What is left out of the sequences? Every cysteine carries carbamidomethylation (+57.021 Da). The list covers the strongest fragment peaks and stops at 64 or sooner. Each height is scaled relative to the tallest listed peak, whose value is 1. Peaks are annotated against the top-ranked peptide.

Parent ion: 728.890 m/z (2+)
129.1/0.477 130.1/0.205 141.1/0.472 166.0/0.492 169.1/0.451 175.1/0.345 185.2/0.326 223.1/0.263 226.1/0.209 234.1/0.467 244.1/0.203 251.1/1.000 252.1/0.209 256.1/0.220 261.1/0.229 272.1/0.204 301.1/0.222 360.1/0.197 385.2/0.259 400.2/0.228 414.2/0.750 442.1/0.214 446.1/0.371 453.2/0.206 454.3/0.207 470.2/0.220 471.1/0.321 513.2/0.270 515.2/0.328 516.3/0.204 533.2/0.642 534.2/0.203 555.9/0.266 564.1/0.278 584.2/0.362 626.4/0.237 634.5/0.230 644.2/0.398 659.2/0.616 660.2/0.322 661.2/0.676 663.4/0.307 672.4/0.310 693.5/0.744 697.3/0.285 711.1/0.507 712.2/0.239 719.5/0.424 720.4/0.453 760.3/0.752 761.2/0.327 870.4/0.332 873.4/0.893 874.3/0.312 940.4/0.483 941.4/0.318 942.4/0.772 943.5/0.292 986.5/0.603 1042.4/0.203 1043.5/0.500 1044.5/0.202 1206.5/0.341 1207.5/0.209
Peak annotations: 129.1 is y1-H2O; 141.1 is a2; 169.1 is b2; 244.1 is y2-NH3; 256.1 is b3; 261.1 is y2; 446.1 is y4; 453.2 is b5-H2O; 471.1 is b5; 533.2 is y5; 534.2 is y5 M+1; 584.2 is b6; 661.2 is y6; 693.5 is y13++; 697.3 is b7; 760.3 is y7; 761.2 is y7 M+1; 873.4 is y8; 874.3 is y8 M+1; 986.5 is y9
What it could be:
* APSSQLLVQSGQNK (prob. 99%)
Chemical formula: C61H105N19O22 | Monoisotopic mass: 1455.7682 Da | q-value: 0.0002 | From protein: Probable RNA-binding protein CG14230 (CG14230, Q9VWD4) | Location: 109-122 | Protein's organism: Drosophila melanogaster | Observed mass: 1455.765 Da | Order not shown by the fragments: S4-Q5, G11-Q12, N13-K14

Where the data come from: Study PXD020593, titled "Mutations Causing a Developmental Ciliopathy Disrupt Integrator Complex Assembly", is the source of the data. Organisms in this study: Drosophila melanogaster and Homo sapiens. Peptides were produced with trypsin as the protease. Recorded on Orbitrap Fusion. The fragment scans are low resolution (about ±0.5 m/z).